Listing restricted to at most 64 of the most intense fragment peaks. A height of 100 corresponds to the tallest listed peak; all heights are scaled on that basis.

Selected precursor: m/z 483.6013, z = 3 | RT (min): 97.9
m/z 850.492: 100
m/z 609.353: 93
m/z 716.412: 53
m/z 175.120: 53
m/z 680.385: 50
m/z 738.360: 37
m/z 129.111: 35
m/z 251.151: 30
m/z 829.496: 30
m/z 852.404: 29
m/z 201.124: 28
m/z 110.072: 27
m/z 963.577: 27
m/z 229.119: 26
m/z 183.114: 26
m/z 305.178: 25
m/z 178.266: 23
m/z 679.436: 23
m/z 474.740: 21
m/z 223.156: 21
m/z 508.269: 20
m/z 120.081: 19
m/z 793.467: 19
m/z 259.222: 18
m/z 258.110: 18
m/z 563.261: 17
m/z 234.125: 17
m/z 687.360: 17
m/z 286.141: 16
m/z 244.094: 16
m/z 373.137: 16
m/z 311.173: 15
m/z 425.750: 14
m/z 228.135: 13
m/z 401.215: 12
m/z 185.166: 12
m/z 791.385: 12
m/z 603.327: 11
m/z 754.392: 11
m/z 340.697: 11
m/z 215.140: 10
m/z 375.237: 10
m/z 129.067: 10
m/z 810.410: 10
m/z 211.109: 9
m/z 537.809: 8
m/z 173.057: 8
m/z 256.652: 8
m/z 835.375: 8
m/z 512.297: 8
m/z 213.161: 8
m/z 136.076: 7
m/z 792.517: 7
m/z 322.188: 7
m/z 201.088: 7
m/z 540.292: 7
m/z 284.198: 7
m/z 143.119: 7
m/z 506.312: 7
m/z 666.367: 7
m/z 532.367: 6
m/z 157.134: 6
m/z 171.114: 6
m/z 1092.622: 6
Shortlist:
#1 LDGAELGLAPHSLR - 0.99
Mods: none
Chemical formula: C63H105N19O20
Theoretical neutral mass: 1447.7783 Da
Share of listed intensity explained: 51%
Bonds covered: 11 of 13
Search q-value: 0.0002
From protein: Probable cytosine deaminase protein (RHE_PE00074, Q2K069)
Residues the ladder does not order: L1-D2, S12-L13
Assigned peaks:
imm H 110.072
int GA 129.067
int LG-CO 143.119
int LG 171.114
int DG 173.057
y1 175.120
int AE 201.088
a2 201.124
b2-H2O 211.109
b2 229.119
int DGA 244.094
y4^2+ 256.652
int GAE 258.110
int LGL 284.198
b3 286.141
y5^2+ 305.178
y6^2+ 340.697
int DGAE 373.137
y3 375.237
y8^2+ 425.750
y4 512.297
y10-H2O^2+ 537.809
y5 609.353
y6 680.385
y7 793.467
y8 850.492
y9 963.577
y10 1092.622

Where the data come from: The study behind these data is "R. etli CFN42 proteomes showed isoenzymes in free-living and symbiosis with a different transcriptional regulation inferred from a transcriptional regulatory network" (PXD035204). The sample is from Rhizobium etli CFN 42. Digestion: trypsin. Spectra were recorded on LTQ using HCD fragmentation.